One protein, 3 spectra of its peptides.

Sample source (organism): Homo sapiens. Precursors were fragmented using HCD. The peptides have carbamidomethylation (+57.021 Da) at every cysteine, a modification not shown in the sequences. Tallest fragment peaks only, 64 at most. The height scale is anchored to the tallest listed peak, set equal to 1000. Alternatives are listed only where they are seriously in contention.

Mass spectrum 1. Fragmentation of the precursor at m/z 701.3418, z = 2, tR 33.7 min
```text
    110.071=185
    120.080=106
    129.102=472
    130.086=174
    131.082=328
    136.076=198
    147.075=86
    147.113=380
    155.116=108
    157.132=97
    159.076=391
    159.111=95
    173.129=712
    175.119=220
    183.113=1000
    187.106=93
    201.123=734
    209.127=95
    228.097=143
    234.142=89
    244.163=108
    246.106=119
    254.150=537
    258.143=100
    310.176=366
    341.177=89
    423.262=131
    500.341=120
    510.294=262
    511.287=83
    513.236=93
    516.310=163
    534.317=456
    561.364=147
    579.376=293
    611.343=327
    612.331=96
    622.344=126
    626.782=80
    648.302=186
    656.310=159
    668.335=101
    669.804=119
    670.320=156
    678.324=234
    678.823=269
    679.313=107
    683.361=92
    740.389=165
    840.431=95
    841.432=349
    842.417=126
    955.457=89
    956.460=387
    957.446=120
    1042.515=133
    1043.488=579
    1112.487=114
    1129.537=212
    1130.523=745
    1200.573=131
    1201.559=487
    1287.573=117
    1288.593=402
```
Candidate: LSASSDTQ[+0.9840]TSLYK (firm, 99%)
Ions assigned:
y1-H2O 129.10
y1-NH3 130.09
int SA-CO 131.08
imm. Y 136.08
y1 147.11
int SA 159.08
a2 173.13
b2-H2O 183.11
b2 201.12
a3 244.16
b3-H2O 254.15
y2 310.18
y3 423.26
y4 510.29
y5 611.34
y6 740.39
y7 841.43
y8 956.46
y9 1043.49
y10 1130.52
y11 1201.56
y12 1288.59

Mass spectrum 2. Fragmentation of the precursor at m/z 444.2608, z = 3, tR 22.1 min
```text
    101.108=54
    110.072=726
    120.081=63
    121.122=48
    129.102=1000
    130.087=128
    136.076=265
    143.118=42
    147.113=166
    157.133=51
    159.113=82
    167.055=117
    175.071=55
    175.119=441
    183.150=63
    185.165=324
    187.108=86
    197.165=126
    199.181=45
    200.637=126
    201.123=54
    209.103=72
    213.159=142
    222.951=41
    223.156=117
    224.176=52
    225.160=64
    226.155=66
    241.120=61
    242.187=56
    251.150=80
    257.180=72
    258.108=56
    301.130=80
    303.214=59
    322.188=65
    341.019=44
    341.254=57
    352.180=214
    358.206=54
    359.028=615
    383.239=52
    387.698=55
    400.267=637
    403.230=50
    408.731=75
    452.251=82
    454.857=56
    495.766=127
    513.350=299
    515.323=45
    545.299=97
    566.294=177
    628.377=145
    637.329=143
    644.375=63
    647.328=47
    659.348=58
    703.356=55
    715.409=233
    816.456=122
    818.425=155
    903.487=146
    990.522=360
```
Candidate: KLVSSTSDLPKR (firm, 99%)
Ions assigned:
a1 101.11
y1 175.12
y3 2+ 200.64
b2-H2O 224.18
b2-NH3 225.16
b2 242.19
y4 2+ 257.18
y2 303.21
b3 341.25
y6 2+ 358.21
y3-NH3 383.24
y3 400.27
y7 2+ 408.73
y8 2+ 452.25
y9 2+ 495.77
y4 513.35
b5 515.32
y10 2+ 545.30
y5 628.38
y6 715.41
y7 816.46
b8 818.43
y8 903.49
y9 990.52

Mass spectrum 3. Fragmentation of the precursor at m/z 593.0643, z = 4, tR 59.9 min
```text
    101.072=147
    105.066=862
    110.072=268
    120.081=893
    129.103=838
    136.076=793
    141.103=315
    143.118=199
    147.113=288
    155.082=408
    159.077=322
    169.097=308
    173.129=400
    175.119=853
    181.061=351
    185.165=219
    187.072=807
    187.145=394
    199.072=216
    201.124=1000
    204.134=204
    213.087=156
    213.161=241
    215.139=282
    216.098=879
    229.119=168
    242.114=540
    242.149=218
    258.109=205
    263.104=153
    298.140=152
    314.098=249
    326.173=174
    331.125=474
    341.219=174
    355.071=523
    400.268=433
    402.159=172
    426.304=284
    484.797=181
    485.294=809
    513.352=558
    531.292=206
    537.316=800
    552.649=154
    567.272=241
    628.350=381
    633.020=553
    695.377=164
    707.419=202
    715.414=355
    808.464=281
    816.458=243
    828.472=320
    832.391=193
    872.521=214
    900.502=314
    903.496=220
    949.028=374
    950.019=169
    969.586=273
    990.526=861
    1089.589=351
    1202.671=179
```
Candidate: SQDAAPGSPLDKLVSSTSDLPKR (firm, 99%)
Ions assigned:
imm. Q 101.07
y1 175.12
b2-NH3 199.07
b2 216.10
int PGS 242.11
int DAA 258.11
b3-NH3 314.10
int PLD 326.17
b3 331.13
y3 400.27
b4 402.16
y4 513.35
y15 3+ 552.65
y18 3+ 633.02
y6 715.41
y7 816.46
y15 2+ 828.47
y17 2+ 900.50
y8 903.50
y18 2+ 949.03
y9 990.53
y10 1089.59
y11 1202.67

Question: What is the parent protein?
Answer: Hydroxymethylglutaryl-CoA synthase, mitochondrial (HMGCS2, P54868).

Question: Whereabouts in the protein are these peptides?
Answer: LSASSDTQTSLYK (321-333), SQDAAPGSPLDKLVSSTSDLPKR (426-448), KLVSSTSDLPKR (437-448).

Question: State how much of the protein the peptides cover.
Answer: They cover 7% of the protein, 36 of its 508 residues.